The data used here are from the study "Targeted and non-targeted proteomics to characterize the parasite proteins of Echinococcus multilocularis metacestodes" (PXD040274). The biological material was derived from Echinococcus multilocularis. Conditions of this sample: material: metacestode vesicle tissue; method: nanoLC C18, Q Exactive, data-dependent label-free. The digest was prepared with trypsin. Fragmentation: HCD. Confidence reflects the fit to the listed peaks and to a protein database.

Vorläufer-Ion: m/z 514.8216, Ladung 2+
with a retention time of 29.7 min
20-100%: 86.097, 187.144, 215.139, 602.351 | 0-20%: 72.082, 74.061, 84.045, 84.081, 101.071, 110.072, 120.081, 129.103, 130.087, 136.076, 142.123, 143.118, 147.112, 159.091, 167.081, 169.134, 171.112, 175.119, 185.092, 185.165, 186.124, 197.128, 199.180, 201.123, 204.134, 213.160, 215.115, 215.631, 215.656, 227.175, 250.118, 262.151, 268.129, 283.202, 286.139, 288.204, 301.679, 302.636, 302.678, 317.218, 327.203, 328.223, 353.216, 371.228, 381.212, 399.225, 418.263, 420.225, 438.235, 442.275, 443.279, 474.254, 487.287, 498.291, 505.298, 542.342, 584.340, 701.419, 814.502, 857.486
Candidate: TLIVPSTLGK [99%]
Elemental formula: C47H85N11O14 | Mass error: +0.9 ppm | Matched intensity: 84% | Backbone bonds with an ion: 8 of 9 | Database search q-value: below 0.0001 | Precursor neutral mass: 1027.629 Da | Order taken from the database: T1-L2
Assignments: Imm-V at 72.082 | a1 at 74.061 | Imm-K-NH3 at 84.081 | Imm-L/I at 86.097 | y1-H2O at 129.103 | y1-NH3 at 130.087 | int LG-CO at 143.118 | y1 at 147.112 | int PS-H2O at 167.081 | int LG at 171.112 | int PS at 185.092 | int IV-CO at 185.165 | y2-H2O at 186.124 | a2 at 187.144 | b2-H2O at 197.128 | int LI-CO at 199.180 | y2 at 204.134 | int IV at 213.160 | b2 at 215.139 | int LI at 227.175 | int PST-H2O at 268.129 | int PST at 286.139 | y6++ at 301.679 | y3 at 317.218 | b3 at 328.223 | int PSTL at 399.225 | y4 at 418.263 | y5-H2O at 487.287 | y5 at 505.298 | y6-H2O at 584.340 | y6 at 602.351 | y7 at 701.419 | y8 at 814.502